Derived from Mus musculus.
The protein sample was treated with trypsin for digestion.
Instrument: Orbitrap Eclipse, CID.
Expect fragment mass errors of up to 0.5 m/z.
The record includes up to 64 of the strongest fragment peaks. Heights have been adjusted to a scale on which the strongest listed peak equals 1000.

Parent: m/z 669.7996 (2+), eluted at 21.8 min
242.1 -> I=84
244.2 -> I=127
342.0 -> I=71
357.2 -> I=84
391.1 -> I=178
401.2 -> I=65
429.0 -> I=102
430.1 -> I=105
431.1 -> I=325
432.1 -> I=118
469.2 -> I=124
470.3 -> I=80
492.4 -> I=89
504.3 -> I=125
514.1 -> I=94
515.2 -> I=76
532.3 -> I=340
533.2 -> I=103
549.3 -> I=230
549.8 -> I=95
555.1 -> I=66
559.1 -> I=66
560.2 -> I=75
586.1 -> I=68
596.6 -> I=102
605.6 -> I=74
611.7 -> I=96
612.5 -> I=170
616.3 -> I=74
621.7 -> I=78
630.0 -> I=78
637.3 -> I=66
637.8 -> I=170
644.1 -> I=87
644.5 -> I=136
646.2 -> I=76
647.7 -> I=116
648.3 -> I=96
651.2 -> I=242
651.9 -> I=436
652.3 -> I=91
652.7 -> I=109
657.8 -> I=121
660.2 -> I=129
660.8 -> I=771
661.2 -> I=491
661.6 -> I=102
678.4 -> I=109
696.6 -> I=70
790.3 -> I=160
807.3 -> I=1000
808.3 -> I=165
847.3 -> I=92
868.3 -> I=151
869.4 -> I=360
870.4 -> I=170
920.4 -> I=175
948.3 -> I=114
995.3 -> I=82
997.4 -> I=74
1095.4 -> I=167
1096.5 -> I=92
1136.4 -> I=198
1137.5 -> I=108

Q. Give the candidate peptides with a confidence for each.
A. MADTIEEGTM[+15.9949]PK - 98%

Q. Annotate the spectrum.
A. y2+ 244.2, y3+ 391.1, b4-H2O+ 401.2, a5+ 504.3, b5+ 532.3, b5+ 13C 533.2, y5+ 549.3, prec-H2O++ 660.8, y6+ 678.4, b7+ 790.3, y7+ 807.3, y7+ 13C 808.3, b8+ 847.3, y8+ 920.4, b9+ 948.3, b10+ 1095.4, b10+ 13C 1096.5, y10+ 1136.4, y10+ 13C 1137.5

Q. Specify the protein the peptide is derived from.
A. Guanine nucleotide-binding protein G(t) subunit alpha-1 (Gnat1, P20612), residues 106 to 117.